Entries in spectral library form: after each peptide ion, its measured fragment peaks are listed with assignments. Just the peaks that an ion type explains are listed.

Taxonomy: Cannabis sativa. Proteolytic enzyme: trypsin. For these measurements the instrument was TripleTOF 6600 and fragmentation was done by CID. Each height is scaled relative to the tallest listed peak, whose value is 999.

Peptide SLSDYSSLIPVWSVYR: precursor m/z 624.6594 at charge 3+
136.074 227 Imm-Y
173.128 272 a2
175.122 91 y1
201.123 272 b2
338.186 91 y2
403.178 182 b4
453.163 182 int SDYS
453.745 182 y7(2+)
524.279 227 y4
635.259 91 b6-H2O
710.349 908 y5
740.319 91 b7
809.434 136 y6
906.479 999 y7
948.453 91 b9-H2O
How sure: confident, 99%

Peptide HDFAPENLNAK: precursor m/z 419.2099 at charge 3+
110.071 118 Imm-H
120.081 14 Imm-F
129.101 29 y1-H2O
147.112 23 y1
200.138 12 y2-H2O
218.149 21 y2
227.102 52 b4-H2O(2+)
235.084 11 b2-H2O
253.091 71 b2
284.631 44 b5(2+)
315.160 15 y3-NH3
332.194 68 y3
342.177 15 int NLN
349.148 18 b6(2+)
382.148 84 b3-H2O
384.204 44 y7-H2O(2+)
393.210 211 y7(2+)
400.162 284 b3
413.199 14 precursor-H2O(3+)
443.205 23 a4
445.277 109 y4
471.197 999 b4
542.285 38 y5-NH3
559.322 373 y5
670.350 97 y6-H2O
671.334 24 y6-NH3
688.358 138 y6
697.291 67 b6
767.395 11 y7-H2O
768.395 34 y7-NH3
785.415 96 y7
811.345 20 b7
How sure: confident, 99%

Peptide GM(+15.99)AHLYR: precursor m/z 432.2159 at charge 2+
110.072 205 Imm-H
112.088 93 Imm-R-NH3
136.075 56 Imm-Y
141.068 112 b2-CH4SO
175.121 168 y1
205.066 298 b2
294.671 186 y4(2+)
330.186 317 y5(2+)
371.705 93 y6-CH4SO(2+)
403.705 56 y6(2+)
413.164 74 b4
451.267 787 y3
526.246 149 b5
588.323 726 y4
659.364 999 y5
How sure: confident, 99%

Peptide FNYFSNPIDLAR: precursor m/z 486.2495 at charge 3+
120.080 240 Imm-F
136.076 66 Imm-Y
175.119 35 y1
183.148 54 int PI-CO
211.144 12 int PI
229.126 16 y2-NH3
234.122 27 a2
245.097 19 b2-NH3
246.157 27 y2
262.118 113 b2
326.174 19 int PID
342.211 16 y3-NH3
342.705 162 y6(2+)
359.244 226 y3
425.179 70 b3
474.267 999 y4
554.240 19 b4-H2O
587.354 164 y5
684.411 186 y6
755.302 47 b6-H2O
756.299 54 b6-NH3
773.338 122 b6
885.466 23 y8
How sure: confident, 99%